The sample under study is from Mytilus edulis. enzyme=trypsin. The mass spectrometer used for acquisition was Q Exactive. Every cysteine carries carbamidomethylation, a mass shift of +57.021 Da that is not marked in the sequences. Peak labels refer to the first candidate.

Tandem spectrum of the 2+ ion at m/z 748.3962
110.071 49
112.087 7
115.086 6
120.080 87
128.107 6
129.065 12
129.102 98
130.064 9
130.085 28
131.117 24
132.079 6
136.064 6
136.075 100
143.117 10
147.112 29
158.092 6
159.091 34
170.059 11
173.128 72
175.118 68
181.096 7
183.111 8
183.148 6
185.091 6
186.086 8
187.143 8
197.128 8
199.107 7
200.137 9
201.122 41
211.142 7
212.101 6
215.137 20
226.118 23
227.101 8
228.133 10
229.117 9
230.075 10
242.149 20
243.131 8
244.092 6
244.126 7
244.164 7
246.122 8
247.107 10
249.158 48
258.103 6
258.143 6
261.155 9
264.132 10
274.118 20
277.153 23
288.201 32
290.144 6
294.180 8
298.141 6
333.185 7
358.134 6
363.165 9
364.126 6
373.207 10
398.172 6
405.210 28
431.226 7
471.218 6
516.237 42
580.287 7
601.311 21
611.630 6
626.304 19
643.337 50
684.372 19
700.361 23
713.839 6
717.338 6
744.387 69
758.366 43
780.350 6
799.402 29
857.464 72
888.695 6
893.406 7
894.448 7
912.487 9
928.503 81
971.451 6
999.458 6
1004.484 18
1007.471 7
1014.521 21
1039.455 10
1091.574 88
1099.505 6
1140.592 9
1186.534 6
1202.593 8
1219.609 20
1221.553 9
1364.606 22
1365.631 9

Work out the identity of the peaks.
175.118,y1 +R
288.201,y2 +I
643.337,y5 +PEE
744.387,y6 +T
857.464,y7 +I
928.503,y8 +A
1091.574,y9 +Y
1219.609,y10 +Q
277.153,b2 +YL
405.210,b3 +Q
158.092,y1-NH3
626.304,y5-NH3
1202.593,y10-NH3
601.311,y10-H2O^2
249.158,a2
363.165,internal QYA
112.087,immonium R-NH3
136.075,immonium Y

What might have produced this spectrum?
YLQYAITPEEIR - very strong

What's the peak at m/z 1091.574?
Identity of m/z 1091.574: y9 - the last 9 residues (YAITPEEIR), charge 1+.

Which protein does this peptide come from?
ANPEP (MEDL_620, A0A8S3PQQ9), residues 362 to 373.

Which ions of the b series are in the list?
b2 and b3.

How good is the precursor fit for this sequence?
Expected m/z 748.3932; deviation +4.0 ppm.